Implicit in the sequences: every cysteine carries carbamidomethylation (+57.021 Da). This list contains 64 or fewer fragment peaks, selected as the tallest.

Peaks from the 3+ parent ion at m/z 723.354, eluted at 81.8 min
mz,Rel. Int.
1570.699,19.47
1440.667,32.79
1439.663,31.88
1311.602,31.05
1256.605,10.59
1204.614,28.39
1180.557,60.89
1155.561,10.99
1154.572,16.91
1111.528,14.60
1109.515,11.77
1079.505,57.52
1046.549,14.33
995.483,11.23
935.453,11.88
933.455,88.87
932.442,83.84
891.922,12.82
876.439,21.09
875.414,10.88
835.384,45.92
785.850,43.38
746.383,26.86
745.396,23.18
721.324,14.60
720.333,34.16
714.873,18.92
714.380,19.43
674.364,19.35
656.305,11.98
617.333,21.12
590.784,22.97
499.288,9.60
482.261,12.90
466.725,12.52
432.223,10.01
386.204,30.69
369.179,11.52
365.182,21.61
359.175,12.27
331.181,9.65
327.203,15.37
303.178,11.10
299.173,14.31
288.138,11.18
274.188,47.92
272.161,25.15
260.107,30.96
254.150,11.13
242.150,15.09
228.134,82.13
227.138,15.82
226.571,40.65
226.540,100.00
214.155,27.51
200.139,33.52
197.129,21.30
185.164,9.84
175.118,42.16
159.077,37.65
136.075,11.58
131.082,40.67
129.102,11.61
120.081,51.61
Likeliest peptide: SALNIVMGAMTFGEEGKEGAR (confidence 0.99)
PTMs: none
Elemental formula: C91H150N26O31S2
Calculated mass: 2167.0402 Da
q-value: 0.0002
Order not fixed by the main ion series: S1-A2, G8-A9, G16-K17, G19-A20
Annotation:
y1: 175.118
y3: 303.178
y4: 432.223
y6: 617.333
y7: 746.383
y8: 875.414
y9: 932.442
y9++: 466.725
y10: 1079.505
y11: 1180.557
y11++: 590.784
y12: 1311.602
y12++: 656.305
y14: 1439.663
y14++: 720.333
y15: 1570.699
y15++: 785.850
y16++: 835.384
y17++: 891.922
b2: 159.077
b3: 272.161
b4: 386.204
b5: 499.288
b18++: 933.455
y7-NH3++: 365.182
b3-H2O: 254.150
b4-NH3: 369.179
b5-NH3: 482.261
a2: 131.082
LN-CO internal: 200.139
LN internal: 228.134
MGA internal: 260.107
VMG internal: 288.138
NIV internal: 327.203
VMGA internal: 359.175
immonium F: 120.081
y14 M+1: 1440.667
Apparently also in the isolation window: QLGTLGMAWVDVR [z=2] - b2 242.150, y2 274.188, b3 299.173, y5 674.364, y6 745.396, y7 876.439, y9 1046.549, y11 1204.614

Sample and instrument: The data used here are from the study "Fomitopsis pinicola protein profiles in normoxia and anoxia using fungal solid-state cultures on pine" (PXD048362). The analysed material came from Fomitopsis pinicola. Enzymatic digestion was performed using trypsin. MS instrument: Orbitrap Exploris 480.